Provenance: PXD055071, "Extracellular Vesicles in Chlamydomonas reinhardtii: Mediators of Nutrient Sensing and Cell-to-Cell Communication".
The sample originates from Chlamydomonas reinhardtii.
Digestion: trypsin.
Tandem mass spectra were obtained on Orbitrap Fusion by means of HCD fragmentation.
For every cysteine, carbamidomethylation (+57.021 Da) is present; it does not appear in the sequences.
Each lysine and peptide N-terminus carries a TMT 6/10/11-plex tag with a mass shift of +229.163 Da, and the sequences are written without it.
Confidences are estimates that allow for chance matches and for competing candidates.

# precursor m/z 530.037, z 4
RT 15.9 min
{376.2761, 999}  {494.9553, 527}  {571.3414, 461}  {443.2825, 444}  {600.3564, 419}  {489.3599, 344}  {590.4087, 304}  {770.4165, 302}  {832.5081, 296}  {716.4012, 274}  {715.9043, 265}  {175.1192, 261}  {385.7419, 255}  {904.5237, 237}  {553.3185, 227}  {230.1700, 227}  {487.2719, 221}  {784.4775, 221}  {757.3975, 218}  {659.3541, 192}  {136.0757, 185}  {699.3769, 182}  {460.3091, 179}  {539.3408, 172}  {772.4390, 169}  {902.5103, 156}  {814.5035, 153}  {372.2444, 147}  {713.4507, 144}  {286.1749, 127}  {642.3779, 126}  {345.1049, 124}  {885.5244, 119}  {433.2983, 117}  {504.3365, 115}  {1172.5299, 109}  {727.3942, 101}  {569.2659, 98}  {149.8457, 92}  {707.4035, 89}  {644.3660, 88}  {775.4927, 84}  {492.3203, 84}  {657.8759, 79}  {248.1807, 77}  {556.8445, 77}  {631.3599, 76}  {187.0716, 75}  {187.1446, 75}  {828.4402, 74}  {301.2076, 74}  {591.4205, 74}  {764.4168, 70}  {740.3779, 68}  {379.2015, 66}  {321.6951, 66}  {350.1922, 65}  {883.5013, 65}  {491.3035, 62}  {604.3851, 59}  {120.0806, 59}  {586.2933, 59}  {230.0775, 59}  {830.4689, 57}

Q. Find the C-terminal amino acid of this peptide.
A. Lysine, written K.

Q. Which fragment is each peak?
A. 376.2761 y1, 489.3599 y2, 590.4087 y3, 775.4927 y6, 832.5081 y7, 301.2076 b1, 372.2444 b2, 443.2825 b3, 571.3414 b4, 642.3779 b5, 757.3975 b6, 828.4402 b7, 1172.5299 b11, 814.5035 y7-H2O, 740.3779 b6-NH3, 230.0775 internal DGG, 286.1749 internal ATI, 345.1049 internal DGGD, 230.1700 tag ion

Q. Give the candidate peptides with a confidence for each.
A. AAAQADADGGDIGGGATIK
Probability: 0.99
Other contenders: none close

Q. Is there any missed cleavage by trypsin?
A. None present.

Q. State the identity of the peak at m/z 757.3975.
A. Ion: b6. m/z: 757.3975. Corresponds to the first 6 residues (AAAQAD), charge 1+.